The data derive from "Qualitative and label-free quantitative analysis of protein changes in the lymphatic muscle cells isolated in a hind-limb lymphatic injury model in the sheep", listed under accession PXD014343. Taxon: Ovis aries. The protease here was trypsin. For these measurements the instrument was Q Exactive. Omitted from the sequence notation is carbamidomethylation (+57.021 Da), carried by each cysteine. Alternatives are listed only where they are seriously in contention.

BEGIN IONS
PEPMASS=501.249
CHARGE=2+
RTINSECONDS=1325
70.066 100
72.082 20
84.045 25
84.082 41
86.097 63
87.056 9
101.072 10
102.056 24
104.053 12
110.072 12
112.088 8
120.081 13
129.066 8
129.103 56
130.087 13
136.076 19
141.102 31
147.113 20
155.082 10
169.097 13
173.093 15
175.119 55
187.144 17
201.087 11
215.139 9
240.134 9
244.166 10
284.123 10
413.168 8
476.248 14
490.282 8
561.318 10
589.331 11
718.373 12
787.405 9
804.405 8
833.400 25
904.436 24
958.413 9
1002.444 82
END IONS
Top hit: PADEISVDR (prob. 99%)
Modifications: none
Formula: C41H68N12O17
Calculated mass: 1000.4825 Da
Explained intensity: 51%
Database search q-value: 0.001
Neutral mass: 1000.483 Da
Order taken from the database: S6-D8
Interpreted peaks:
175.12 → y_1
476.25 → y_4
589.33 → y_5
718.37 → y_6
833.40 → y_7
904.44 → y_8
169.10 → b_2
284.12 → b_3
413.17 → b_4
141.10 → a_2
70.07 → P immonium
72.08 → V immonium
84.05 → E-H2O immonium
86.10 → L/I immonium
102.06 → E immonium
112.09 → R-NH3 immonium